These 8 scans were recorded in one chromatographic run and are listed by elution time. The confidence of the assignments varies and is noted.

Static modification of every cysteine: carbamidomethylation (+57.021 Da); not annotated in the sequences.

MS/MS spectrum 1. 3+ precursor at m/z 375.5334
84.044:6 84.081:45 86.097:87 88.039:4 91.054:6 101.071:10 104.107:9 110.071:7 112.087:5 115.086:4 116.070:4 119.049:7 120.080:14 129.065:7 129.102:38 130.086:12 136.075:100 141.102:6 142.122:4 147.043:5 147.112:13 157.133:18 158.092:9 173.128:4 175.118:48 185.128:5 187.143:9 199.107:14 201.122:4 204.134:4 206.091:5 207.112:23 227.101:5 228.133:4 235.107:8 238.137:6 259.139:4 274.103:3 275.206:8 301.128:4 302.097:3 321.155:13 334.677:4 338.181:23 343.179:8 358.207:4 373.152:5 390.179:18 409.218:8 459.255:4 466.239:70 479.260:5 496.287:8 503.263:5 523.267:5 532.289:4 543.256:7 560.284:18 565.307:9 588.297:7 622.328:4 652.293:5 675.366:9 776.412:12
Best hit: KM[Oxidation]NLGVGAYR - very high
Modifications: oxidation on M2
Molecular formula: C48H81N15O14S
Backbone bonds with an ion: 7 of 9
Residues the ladder does not order: K1-N3
Marked peaks:
* 136.075 = Y immonium
* 86.097 = L/I immonium
* 466.239 = y4
* 175.118 = y1
* 84.081 = K-NH3 immonium
* 338.181 = y2
* 207.112 = internal-AY-CO
* 560.284 = b5
* 390.179 = b3
* 321.155 = y2-NH3
* 101.071 = internal-GA-CO
* 565.307 = y5
* 158.092 = y1-NH3
* 235.107 = internal-AY
* 496.287 = b5-CH4SO
* 409.218 = y3
* 543.256 = b5-NH3
* 129.065 = internal-GA
* 112.087 = R-NH3 immonium
* 503.263 = b4
* 373.152 = b3-NH3
* 622.328 = y6
* 228.133 = internal-NL
* 532.289 = a5

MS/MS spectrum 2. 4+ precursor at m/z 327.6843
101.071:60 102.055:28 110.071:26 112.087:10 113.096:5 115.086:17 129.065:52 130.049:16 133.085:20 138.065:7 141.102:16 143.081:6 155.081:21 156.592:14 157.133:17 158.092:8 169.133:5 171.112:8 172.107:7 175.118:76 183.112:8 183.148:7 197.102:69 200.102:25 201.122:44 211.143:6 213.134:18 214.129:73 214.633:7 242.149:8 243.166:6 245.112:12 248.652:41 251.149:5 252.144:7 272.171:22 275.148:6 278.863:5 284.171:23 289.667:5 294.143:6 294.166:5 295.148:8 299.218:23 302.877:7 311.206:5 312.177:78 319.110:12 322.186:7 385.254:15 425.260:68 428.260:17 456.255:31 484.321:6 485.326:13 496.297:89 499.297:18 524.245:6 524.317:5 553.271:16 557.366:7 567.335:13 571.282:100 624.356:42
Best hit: GRLEDLGAALHR - very high
Modifications: none
Molecular formula: C55H94N20O17
Backbone bonds with an ion: 9 of 11
Residues the ladder does not order: G1-R2, L3-E4
Marked peaks:
* 571.282 = b5
* 496.297 = y4
* 312.177 = y2
* 175.118 = y1
* 214.129 = b2
* 197.102 = b2-NH3
* 425.260 = y3
* 101.071 = internal-GA-CO
* 129.065 = internal-GA
* 624.356 = y6
* 248.652 = y4++
* 456.255 = b4
* 102.055 = E immonium
* 110.071 = H immonium
* 200.102 = internal-GAA
* 284.171 = y5++
* 299.218 = a3
* 213.134 = y3++
* 428.260 = a4
* 115.086 = internal-AA-CO
* 553.271 = b5-H2O
* 156.592 = y2++
* 567.335 = y5
* 112.087 = R-NH3 immonium
* 242.149 = internal-LGA
* 171.112 = internal-LG
* 295.148 = y2-NH3
* 158.092 = y1-NH3
* 322.186 = internal-ALH
* 143.081 = internal-AA
* 294.166 = y2-H2O
* 251.149 = internal-LH

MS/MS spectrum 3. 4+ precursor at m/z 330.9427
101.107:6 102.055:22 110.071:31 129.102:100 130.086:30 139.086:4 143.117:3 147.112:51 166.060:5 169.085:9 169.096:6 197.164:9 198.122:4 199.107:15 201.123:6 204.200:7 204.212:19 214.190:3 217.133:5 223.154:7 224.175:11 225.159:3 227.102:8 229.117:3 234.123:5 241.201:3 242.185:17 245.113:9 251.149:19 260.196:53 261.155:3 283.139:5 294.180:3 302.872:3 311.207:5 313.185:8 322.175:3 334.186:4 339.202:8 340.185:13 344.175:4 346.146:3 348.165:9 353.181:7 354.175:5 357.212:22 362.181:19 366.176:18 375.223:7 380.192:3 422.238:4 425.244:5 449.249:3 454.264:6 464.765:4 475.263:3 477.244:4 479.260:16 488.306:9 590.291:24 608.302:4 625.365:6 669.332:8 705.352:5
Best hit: KLDPELHLDIK - very high
Modifications: none
Molecular formula: C60H101N15O18
Backbone bonds with an ion: 8 of 10
Residues the ladder does not order: K1-L2, E5-L6
Marked peaks:
* 129.102 = y1-H2O
* 260.196 = y2
* 147.112 = y1
* 110.071 = H immonium
* 130.086 = y1-NH3
* 102.055 = E immonium
* 357.212 = b3
* 251.149 = internal-LH
* 362.181 = internal-ELH-H2O
* 366.176 = internal-HLD
* 242.185 = b2
* 479.260 = internal-LHLD
* 199.107 = internal-PE-CO
* 340.185 = b3-NH3
* 224.175 = b2-H2O
* 488.306 = y4
* 339.202 = b3-H2O
* 313.185 = y5++
* 227.102 = internal-PE
* 375.223 = y3
* 223.154 = internal-LH-CO
* 625.365 = y5
* 454.264 = b4
* 101.107 = a1
* 201.123 = internal-LD-CO
* 425.244 = y7-H2O++
* 705.352 = internal-PELHLD
* 464.765 = b8-H2O++
* 477.244 = internal-PELH
* 380.192 = internal-ELH
* 225.159 = b2-NH3
* 214.190 = a2
* 229.117 = internal-LD

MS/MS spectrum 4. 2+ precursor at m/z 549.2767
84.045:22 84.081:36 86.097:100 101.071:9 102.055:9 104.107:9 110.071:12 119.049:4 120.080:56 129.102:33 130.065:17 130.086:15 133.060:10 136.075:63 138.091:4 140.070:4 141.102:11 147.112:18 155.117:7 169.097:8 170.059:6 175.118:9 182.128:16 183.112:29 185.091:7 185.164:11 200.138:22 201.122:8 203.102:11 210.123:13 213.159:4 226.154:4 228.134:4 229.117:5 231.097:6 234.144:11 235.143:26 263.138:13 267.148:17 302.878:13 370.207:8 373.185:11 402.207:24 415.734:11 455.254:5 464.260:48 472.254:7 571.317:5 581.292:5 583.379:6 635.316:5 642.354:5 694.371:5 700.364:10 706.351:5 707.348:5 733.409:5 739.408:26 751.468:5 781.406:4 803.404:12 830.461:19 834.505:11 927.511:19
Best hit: FFPAM[Oxidation]EALR - high
Modifications: oxidation on M5
Molecular formula: C51H76N12O13S
Backbone bonds with an ion: 4 of 8
Residues the ladder does not order: M5-L8
Marked peaks:
* 86.097 = L/I immonium
* 120.080 = F immonium
* 739.408 = y7-CH4SO
* 402.207 = y7++
* 84.045 = E-H2O immonium
* 267.148 = a2
* 803.404 = y7
* 102.055 = E immonium
* 175.118 = y1
* 370.207 = y7-CH4SO++
* 571.317 = y5-CH4SO
* 635.316 = y5
* 642.354 = y6-CH4SO
* 706.351 = y6

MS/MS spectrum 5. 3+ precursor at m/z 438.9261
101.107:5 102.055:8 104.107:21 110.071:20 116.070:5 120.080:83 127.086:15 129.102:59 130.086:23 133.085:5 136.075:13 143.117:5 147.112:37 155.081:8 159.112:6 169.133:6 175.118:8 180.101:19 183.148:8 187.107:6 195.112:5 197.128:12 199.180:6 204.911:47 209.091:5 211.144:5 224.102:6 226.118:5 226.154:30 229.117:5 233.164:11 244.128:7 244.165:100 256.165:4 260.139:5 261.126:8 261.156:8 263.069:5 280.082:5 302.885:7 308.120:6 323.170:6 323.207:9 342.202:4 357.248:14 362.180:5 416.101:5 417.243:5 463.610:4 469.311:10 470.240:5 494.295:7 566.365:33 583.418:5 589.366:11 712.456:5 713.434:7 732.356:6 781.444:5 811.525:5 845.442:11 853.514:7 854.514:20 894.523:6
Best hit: LM[Oxidation]DKVELLLPK - very high
Modifications: oxidation on M2
Molecular formula: C60H107N13O17S
Backbone bonds with an ion: 8 of 10
Residues the ladder does not order: L1-M2, D3-K4
Marked peaks:
* 244.165 = y2
* 129.102 = y1-H2O
* 147.112 = y1
* 226.154 = y2-H2O
* 130.086 = y1-NH3
* 357.248 = y3
* 197.128 = b2-CH4SO
* 845.442 = b7
* 261.126 = b2
* 102.055 = E immonium
* 732.356 = b6
* 894.523 = b8-CH4SO
* 583.418 = y5
* 811.525 = y7
* 101.107 = K immonium
* 781.444 = b7-CH4SO
* 712.456 = y6
* 342.202 = internal-VEL

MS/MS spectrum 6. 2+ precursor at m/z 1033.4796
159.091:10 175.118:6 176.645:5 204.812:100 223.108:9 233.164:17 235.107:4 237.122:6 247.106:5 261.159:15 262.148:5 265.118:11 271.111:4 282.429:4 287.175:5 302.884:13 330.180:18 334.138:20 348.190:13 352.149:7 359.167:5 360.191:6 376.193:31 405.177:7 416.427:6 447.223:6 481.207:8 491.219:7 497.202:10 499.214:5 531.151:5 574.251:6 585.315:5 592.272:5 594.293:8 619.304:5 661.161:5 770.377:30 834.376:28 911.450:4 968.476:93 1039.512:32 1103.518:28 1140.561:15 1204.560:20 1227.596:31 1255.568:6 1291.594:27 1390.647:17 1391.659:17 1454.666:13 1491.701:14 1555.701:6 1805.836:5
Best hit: LFSYTYSTAPTPVM[Oxidation]DNSR - very high
Modifications: oxidation on M14
Molecular formula: C91H136N22O31S
Backbone bonds with an ion: 12 of 17
Residues the ladder does not order: L1-F2, A9-T11, P12-M14
Marked peaks:
* 968.476 = y9-CH4SO
* 1039.512 = y10-CH4SO
* 1227.596 = y12-CH4SO
* 376.193 = y3
* 770.377 = y7-CH4SO
* 1103.518 = y10
* 834.376 = y7
* 1291.594 = y12
* 1204.560 = y11
* 334.138 = internal-SYT-H2O
* 330.180 = b3-H2O
* 233.164 = a2
* 1140.561 = y11-CH4SO
* 261.159 = b2
* 1491.701 = y14-CH4SO
* 348.190 = b3
* 1454.666 = y13
* 594.293 = b5-H2O
* 491.219 = y4
* 352.149 = internal-SYT
* 175.118 = y1
* 1555.701 = y14
* 359.167 = y3-NH3
* 499.214 = internal-FSYT
* 262.148 = y2

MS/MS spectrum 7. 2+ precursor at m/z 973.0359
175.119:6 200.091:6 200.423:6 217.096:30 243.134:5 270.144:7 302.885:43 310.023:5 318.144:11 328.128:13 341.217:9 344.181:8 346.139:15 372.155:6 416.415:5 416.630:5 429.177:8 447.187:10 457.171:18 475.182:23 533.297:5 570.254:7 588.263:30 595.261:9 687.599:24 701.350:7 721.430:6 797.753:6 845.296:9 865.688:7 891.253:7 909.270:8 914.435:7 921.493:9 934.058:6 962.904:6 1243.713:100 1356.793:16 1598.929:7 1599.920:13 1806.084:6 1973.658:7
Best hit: unknown

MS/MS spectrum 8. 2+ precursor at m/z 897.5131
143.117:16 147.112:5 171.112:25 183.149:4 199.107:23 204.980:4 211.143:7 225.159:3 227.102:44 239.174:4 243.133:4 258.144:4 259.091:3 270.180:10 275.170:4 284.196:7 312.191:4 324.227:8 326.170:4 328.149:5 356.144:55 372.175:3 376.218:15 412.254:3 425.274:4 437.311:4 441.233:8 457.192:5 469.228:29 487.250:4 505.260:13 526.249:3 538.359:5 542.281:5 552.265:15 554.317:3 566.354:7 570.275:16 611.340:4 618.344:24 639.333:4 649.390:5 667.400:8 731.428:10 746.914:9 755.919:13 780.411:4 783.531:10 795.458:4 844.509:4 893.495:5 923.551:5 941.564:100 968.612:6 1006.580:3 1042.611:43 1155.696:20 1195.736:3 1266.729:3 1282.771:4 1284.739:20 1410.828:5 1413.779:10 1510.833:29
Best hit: GLLPEELTPLILETQK - very high
Modifications: none
Molecular formula: C82H140N18O26
Backbone bonds with an ion: 14 of 15
Residues the ladder does not order: G1-L2
Marked peaks:
* 941.564 = y8
* 356.144 = internal-PEE
* 227.102 = internal-PE
* 1042.611 = y9
* 469.228 = internal-LPEE
* 1510.833 = y13
* 171.112 = b2
* 618.344 = y5
* 199.107 = internal-TP
* 1155.696 = y10
* 1284.739 = y11
* 570.275 = internal-PEELT
* 143.117 = a2
* 376.218 = y3
* 755.919 = y13++
* 505.260 = y4
* 1413.779 = y12
* 731.428 = y6
* 746.914 = y13-H2O++
* 441.233 = internal-ELTP
* 667.400 = internal-PLILET
* 324.227 = internal-LLP
* 284.196 = b3
* 211.143 = internal-LP
* 566.354 = internal-PLILE
* 147.112 = y1
* 923.551 = y8-H2O
* 425.274 = internal-LTPL
* 639.333 = b6
* 437.311 = internal-PLIL
* 611.340 = a6
* 844.509 = y7
* 258.144 = y2-NH3
* 183.149 = internal-LP-CO
* 312.191 = internal-LTP
* 275.170 = y2
* 487.250 = y4-H2O
* 243.133 = internal-EL
* 1266.729 = y11-H2O
* 259.091 = internal-EE
* 372.175 = internal-EEL
Probably co-isolated: VAVLGASGGIGQPLSLLLK (2+, m/z 897.05): b3 270.180, y7 783.531, y9 968.612, y12 1195.736, y13 1282.771, y15 1410.828

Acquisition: Biological source: Mus musculus. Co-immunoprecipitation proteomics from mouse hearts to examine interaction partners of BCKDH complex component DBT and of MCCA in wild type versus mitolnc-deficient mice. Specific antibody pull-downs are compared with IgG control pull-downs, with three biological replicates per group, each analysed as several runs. Heart lysates in RIPA buffer immunoprecipitated with anti-DBT, anti-MCCA or IgG on protein G beads; tryptic peptides analysed label-free by nanoLC C18 on Q Exactive HF, positive ESI, data-dependent acquisition. Sample details: genotype: wild type; treatment: anti-MCCA antibody pull-down. Protein cleavage by trypsin. Fragmentation: HCD.